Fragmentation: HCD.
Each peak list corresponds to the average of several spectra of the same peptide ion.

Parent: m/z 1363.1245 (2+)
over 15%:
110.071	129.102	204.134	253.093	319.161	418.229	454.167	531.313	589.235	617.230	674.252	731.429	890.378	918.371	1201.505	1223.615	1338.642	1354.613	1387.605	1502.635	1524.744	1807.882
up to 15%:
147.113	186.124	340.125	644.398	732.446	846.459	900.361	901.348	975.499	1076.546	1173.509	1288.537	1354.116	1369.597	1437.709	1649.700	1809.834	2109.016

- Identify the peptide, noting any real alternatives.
  HDSNYGPFPWSVDFTEDSLIVN(deam)GK
Probability correct: 99%
Lower-ranked matches: nothing close

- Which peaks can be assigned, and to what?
  110.071 imm(H) | 129.102 y1-18 | 147.113 y1 | 186.124 y2-18 | 204.134 y2 | 253.093 b2 | 319.161 y3 | 340.125 b3 | 418.229 y4 | 454.167 b4 | 531.313 y5 | 589.235 a5 | 617.230 b5 | 644.398 y6 | 674.252 b6 | 731.429 y7 | 846.459 y8 | 890.378 a8 | 900.361 b8-18 | 901.348 b8-17 | 918.371 b8 | 975.499 y9 | 1076.546 y10 | 1173.509 a10 | 1201.505 b10 | 1223.615 y11 | 1288.537 b11 | 1338.642 y12 | 1354.116 p-18^2 | 1354.613 p-17^2 | 1369.597 b12-18 | 1387.605 b12 | 1437.709 y13 | 1502.635 b13 | 1524.744 y14 | 1649.700 b14 | 1807.882 y16 | 2109.016 y19

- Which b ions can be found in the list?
  b2, b3, b4, b5, b6, b8, b10, b11, b12, b13 and b14.

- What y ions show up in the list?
  y1, y2, y3, y4, y5, y6, y7, y8, y9, y10, y11, y12, y13, y14, y16 and y19.

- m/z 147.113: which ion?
  m/z 147.113, ion y1, the last residue (K), charge 1+.